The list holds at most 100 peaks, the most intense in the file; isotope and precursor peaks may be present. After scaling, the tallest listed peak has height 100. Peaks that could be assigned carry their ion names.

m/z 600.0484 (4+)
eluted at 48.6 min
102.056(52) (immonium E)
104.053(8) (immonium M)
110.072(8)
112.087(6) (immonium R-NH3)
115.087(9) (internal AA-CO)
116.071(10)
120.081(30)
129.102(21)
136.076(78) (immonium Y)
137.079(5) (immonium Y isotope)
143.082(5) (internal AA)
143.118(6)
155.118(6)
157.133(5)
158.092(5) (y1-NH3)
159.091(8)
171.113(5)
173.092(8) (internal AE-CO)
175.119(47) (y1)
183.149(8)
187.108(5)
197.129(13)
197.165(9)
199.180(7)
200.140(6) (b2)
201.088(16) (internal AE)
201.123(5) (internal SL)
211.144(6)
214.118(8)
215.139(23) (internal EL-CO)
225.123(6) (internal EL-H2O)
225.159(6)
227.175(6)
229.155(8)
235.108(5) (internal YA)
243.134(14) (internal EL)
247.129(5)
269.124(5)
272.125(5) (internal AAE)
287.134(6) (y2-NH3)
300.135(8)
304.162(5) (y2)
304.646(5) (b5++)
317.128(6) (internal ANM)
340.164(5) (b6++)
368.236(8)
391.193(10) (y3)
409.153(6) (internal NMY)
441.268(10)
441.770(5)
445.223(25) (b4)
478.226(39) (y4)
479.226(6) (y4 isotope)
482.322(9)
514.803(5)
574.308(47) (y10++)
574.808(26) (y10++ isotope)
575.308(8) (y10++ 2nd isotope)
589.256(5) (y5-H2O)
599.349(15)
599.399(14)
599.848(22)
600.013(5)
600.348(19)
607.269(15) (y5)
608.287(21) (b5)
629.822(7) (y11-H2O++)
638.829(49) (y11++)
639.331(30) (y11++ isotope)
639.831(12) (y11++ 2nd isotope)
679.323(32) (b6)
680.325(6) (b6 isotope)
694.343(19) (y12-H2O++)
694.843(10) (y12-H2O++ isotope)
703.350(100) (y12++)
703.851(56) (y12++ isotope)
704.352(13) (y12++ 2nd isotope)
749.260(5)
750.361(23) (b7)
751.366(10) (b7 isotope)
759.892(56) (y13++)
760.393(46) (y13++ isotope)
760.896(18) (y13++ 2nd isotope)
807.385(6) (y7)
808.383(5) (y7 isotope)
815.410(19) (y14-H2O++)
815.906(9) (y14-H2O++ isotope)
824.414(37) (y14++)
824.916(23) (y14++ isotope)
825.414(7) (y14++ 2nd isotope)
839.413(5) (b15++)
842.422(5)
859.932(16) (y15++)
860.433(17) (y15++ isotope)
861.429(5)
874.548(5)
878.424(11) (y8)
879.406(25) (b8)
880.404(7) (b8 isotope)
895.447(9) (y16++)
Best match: KANMYAAELEELRASLESSER (99%)
Modifications: none; Chemical formula: C100H165N29O37S; Error: +0.1 ppm; Intensity explained: 79%; Bonds covered: 17 of 20; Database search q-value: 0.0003; Neutral mass: 2396.164 Da; Order not shown by the fragments: K1-A2, N3-M4, L12-R13

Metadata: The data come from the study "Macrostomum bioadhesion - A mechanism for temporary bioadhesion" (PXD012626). The biological material was derived from Macrostomum lignano. Sample conditions: strain: DV1. Protein digestion was performed with trypsin. Spectra were recorded on Q Exactive using HCD fragmentation.